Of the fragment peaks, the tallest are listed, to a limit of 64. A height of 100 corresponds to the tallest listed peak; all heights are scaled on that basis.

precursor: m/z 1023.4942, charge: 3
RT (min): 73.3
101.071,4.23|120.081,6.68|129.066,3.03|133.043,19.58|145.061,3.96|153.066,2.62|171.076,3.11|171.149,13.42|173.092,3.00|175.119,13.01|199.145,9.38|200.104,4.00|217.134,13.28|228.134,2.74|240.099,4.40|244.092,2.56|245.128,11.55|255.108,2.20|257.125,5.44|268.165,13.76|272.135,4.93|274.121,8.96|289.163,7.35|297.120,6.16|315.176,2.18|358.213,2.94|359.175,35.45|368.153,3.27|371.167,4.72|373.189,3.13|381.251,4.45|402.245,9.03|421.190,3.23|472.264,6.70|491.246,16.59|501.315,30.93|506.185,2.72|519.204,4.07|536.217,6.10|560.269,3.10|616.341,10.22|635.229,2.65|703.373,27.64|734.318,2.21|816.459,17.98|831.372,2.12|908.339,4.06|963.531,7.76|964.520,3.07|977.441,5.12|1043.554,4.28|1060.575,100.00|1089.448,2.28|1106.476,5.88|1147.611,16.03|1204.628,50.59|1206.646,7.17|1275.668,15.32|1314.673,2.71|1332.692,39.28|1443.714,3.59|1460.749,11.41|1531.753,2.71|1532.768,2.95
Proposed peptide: VVC[Carbamidomethyl]IFDNEEVGSSTAQGAGSPFLSDVLNR, probability 99%
PTMs: carbamidomethylation on C3
Elemental formula: C131H206N36O47S
Precursor error: +1.7 ppm
Bond coverage: 19 of 28
Source protein: M18 family aminopeptidase (apeB, A0A0B7GVI8)
Precursor neutral mass: 3067.461 Da
Order not fixed by the main ion series: F5-E8, V10-A15
Peak identities:
101.071,4.23 imm(Q)|120.081,6.68 imm(F)|129.066,3.03 int(GA)|133.043,19.58 imm(C(cam))|145.061,3.96 int(GS)|153.066,2.62 ?|171.076,3.11 ?|171.149,13.42 a2|173.092,3.00 int(TA)|175.119,13.01 y1|199.145,9.38 b2|200.104,4.00 int(AQ)|217.134,13.28 int(PF-CO)|228.134,2.74 int(LN)|240.099,4.40 ?|244.092,2.56 int(NE)|245.128,11.55 int(PF)|255.108,2.20 ?|257.125,5.44 int(AQG)|268.165,13.76 ?|272.135,4.93 y2-NH3|274.121,8.96 int(C[Carbamidomethyl]I)|289.163,7.35 y2|297.120,6.16 ?|315.176,2.18 ?|358.213,2.94 int(PFL)|359.175,35.45 b3|368.153,3.27 ?|371.167,4.72 ?|373.189,3.13 int(VC[Carbamidomethyl]I)|381.251,4.45 ?|402.245,9.03 y3|421.190,3.23 int(C[Carbamidomethyl]IF)|472.264,6.70 b4|491.246,16.59 ?|501.315,30.93 y4|506.185,2.72 int(FDNE)|519.204,4.07 ?|536.217,6.10 int(C[Carbamidomethyl]IFD)|560.269,3.10 int(PFLSD)|616.341,10.22 y5|635.229,2.65 ?|703.373,27.64 y6|734.318,2.21 ?|816.459,17.98 y7|831.372,2.12 b7-NH3|908.339,4.06 ?|963.531,7.76 y8|964.520,3.07 ?|977.441,5.12 b8|1043.554,4.28 y9-NH3|1060.575,100.00 y9|1089.448,2.28 b9-NH3|1106.476,5.88 b9|1147.611,16.03 y10|1204.628,50.59 y11|1206.646,7.17 ?|1275.668,15.32 y12|1314.673,2.71 y13-H2O|1332.692,39.28 y13|1443.714,3.59 y14-NH3|1460.749,11.41 y14|1531.753,2.71 ?|1532.768,2.95 ?

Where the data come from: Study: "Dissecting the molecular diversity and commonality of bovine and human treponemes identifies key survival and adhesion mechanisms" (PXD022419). Sample details: material: cell pellet. Digested with trypsin. Spectra were acquired on Q Exactive.